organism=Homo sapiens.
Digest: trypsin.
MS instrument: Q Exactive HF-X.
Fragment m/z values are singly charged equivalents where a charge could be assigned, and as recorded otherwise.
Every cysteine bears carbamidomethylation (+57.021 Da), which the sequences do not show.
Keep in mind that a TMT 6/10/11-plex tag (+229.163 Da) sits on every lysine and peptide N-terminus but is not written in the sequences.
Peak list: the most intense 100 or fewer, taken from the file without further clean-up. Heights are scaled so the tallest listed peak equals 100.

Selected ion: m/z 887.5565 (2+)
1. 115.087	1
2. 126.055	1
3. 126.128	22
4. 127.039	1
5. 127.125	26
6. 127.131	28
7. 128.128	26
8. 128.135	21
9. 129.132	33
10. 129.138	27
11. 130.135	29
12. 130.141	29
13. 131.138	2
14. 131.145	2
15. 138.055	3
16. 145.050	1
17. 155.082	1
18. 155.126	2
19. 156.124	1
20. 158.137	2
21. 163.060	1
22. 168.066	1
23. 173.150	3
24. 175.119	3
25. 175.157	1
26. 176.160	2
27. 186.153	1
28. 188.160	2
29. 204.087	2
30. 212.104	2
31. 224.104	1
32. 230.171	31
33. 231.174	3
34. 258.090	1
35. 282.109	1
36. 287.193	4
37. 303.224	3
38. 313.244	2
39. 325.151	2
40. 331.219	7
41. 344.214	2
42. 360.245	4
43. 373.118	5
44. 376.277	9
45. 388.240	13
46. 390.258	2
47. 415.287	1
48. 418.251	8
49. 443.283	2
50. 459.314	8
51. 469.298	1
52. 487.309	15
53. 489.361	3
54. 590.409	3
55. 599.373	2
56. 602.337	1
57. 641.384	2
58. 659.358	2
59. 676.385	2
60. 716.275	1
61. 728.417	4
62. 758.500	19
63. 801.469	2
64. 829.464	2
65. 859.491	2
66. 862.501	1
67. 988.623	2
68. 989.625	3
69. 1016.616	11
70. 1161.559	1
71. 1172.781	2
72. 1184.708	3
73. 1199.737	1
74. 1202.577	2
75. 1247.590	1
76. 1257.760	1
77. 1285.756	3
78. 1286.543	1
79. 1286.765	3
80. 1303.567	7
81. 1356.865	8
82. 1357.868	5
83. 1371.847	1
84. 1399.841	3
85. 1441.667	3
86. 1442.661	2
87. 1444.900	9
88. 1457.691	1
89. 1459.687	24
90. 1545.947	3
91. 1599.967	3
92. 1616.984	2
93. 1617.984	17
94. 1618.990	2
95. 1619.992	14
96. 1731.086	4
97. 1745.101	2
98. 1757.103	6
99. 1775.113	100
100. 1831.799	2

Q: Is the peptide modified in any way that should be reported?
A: No modifications to list.

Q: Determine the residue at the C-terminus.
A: K = lysine.

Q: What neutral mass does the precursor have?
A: 1773.098 Da = 2 × (m/z − 1.00728).

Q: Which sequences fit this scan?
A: TSPSGKPATLK
Conf.: confident

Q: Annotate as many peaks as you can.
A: 126.128 -> reporter | 127.125 -> reporter | 127.131 -> reporter | 128.128 -> reporter | 128.135 -> reporter | 129.132 -> reporter | 129.138 -> reporter | 130.135 -> reporter | 130.141 -> reporter | 131.138 -> reporter | 131.145 -> reporter | 230.171 -> cleaved tag | 231.174 -> cleaved tag isotope | 303.224 -> a_1 | 331.219 -> b_1 | 376.277 -> y_1 | 390.258 -> a_2 | 418.251 -> b_2 | 487.309 -> a_3 | 489.361 -> y_2 | 590.409 -> y_3 | 599.373 -> int PSGK | 602.337 -> b_4 | 659.358 -> b_5 | 758.500 -> y_5 | 988.623 -> a_6 | 1016.616 -> b_6 | 1172.781 -> y_7 | 1184.708 -> b_8 | 1257.760 -> a_9 | 1285.756 -> b_9 | 1286.765 -> b_9 isotope | 1356.865 -> y_9 | 1357.868 -> y_9 isotope

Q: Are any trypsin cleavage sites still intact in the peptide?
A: Missed sites: 0.

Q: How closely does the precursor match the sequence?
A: The error is +0.9 ppm, given a calculated m/z of 887.5557.

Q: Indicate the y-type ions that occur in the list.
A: y1, y2, y3, y5, y7 and y9.